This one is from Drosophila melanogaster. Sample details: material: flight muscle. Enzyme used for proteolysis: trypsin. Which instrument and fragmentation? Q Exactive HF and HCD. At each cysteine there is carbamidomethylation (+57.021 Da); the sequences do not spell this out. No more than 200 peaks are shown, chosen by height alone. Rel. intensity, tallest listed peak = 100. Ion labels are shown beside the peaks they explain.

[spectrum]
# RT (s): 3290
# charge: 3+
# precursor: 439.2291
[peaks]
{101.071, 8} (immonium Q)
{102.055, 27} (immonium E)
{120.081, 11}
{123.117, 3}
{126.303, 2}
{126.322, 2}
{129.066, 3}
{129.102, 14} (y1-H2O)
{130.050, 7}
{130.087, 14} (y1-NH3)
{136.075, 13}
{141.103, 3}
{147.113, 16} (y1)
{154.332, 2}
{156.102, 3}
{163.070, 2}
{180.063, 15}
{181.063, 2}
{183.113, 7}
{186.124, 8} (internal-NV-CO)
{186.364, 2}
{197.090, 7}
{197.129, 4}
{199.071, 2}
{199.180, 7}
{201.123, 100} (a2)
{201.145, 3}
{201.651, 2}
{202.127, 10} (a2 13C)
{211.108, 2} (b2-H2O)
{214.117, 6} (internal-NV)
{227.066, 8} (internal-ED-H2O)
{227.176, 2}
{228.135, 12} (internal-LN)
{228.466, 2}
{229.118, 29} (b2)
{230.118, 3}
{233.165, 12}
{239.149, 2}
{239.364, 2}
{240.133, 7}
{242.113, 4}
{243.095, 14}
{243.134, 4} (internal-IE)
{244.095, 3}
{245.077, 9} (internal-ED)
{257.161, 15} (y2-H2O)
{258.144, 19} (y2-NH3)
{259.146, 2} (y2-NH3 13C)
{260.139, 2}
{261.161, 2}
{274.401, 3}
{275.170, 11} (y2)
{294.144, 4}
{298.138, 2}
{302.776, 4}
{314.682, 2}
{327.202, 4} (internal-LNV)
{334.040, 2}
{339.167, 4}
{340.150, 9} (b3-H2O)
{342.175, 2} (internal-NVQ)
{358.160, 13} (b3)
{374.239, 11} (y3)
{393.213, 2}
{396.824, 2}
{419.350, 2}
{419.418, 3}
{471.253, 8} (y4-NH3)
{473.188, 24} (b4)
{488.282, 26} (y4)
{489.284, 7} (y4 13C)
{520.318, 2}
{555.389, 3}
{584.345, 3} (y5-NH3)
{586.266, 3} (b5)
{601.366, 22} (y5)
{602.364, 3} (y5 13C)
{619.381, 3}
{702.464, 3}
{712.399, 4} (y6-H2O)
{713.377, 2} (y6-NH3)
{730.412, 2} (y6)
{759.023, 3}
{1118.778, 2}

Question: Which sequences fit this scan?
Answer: {"DIEDLELNVQK": 0.99}

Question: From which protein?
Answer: Myosin heavy chain, muscle (Mhc, P05661), residues 952 to 962; number of other genes with the same peptide: 2.

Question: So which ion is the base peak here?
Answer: The ion at m/z 201.123 is a2, corresponding to the first 2 residues (DI), charge 1+, minus CO.

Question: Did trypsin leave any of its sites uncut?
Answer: There are none.

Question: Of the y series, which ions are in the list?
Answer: y1, y2, y3, y4, y5 and y6.